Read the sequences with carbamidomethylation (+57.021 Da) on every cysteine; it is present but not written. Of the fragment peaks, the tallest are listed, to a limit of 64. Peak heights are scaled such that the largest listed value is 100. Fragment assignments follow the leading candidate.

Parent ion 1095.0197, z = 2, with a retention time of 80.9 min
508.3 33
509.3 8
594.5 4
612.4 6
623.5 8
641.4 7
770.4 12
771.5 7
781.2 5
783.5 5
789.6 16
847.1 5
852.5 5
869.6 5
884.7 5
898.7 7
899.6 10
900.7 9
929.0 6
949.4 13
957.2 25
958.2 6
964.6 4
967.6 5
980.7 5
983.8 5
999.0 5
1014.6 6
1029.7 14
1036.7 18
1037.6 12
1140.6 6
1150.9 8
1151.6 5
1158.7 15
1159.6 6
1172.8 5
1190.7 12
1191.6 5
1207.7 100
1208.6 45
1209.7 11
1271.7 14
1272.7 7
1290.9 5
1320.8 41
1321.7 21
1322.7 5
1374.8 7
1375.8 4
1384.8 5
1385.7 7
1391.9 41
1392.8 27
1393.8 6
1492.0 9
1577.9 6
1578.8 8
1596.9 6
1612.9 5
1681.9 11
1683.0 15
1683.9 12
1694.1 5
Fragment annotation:
y4+	508.3
y5+ +D	623.5
y6+ +F	770.4
y7+ +E	899.6
y8+ +H	1036.7
y10+ +GN	1207.7
y11+ +I	1320.8
y12+ +A	1391.9
y14+ +SV	1577.9
y14++	789.6
y15++ +D	847.1
y17++ +GY	957.2
b5+	612.4
b8+ +SVA	869.6
b12+	1290.9
b15+ +EFD	1681.9
y10-NH3+	1190.7
y12-NH3+	1374.8
b5-H2O+	594.5
b9-H2O+	964.6
y4+ isotope	509.3
y6+ isotope	771.5
y8+ isotope	1037.6
y10-NH3+ isotope	1191.6
y10+ isotope	1208.6
y11+ isotope	1321.7
y12-NH3+ isotope	1375.8
y12+ isotope	1392.8
Rank 1: YIGYDSVAIGNHEFDYGIR
Assignment confidence: 0.99
Monoisotopic mass: 2188.0225 Da | Error: +1.1 ppm | Explained intensity: 65% | Bonds covered: 11 of 18 | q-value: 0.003 | Source protein: 5'-nucleotidase (ushA, Q5ZZQ6) | Organism: Mesomycoplasma hyopneumoniae

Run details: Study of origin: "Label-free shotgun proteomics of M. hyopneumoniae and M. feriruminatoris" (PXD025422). Species listed for the study: Mesomycoplasma hyopneumoniae 232 and Mycoplasma feriruminatoris. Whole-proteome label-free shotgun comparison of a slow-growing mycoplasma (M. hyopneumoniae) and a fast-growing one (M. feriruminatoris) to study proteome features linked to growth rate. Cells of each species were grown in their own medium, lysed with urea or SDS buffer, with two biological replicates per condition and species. Recorded for this sample: strain: 232; material: cells; medium: Hayflick medium without glucose with 0.5% sodium pyruvate; time: 48 h growth. Proteolysis: trypsin. Fragment spectra were generated by CID and measured on LTQ Orbitrap Velos. Low-resolution MS/MS; allow 0.5 m/z on fragment masses.